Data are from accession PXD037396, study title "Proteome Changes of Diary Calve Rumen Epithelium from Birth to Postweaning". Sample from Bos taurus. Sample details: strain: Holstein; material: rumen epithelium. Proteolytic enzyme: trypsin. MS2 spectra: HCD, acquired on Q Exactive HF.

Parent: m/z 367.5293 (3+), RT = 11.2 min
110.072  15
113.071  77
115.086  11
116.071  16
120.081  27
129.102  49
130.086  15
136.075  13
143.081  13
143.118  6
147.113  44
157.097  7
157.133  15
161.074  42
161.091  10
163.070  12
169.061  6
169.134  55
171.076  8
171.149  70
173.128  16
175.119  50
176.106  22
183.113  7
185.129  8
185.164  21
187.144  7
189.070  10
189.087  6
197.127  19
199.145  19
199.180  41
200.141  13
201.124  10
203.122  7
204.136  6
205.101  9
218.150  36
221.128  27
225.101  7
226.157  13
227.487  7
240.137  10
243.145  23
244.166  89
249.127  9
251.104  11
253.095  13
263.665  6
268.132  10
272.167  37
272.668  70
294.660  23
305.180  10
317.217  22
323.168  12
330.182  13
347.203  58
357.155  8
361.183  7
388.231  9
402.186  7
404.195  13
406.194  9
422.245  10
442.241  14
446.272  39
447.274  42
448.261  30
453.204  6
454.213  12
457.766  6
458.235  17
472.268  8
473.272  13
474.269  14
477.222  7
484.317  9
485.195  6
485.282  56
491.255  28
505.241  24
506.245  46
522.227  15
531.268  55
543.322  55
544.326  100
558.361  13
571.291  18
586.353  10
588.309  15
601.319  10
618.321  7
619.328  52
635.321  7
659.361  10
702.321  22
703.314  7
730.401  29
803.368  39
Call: VVVTMEHSAK (90%)
Intensity explained: 17%
Source protein: Succinyl-CoA:3-ketoacid-coenzyme A transferase (OXCT1, A0A3Q1LIX4)
Order not shown by the fragments: none
Peak assignments:
- 110.072: imm. H
- 129.102: y1-18
- 130.086: y1-17
- 147.113: y1
- 171.149: a2
- 199.145: b2
- 200.141: y2-18
- 201.124: y2-17
- 218.150: y2
- 305.180: y3
- 402.186: y7^2
- 442.241: y4
- 571.291: y5
- 702.321: y6
- 803.368: y7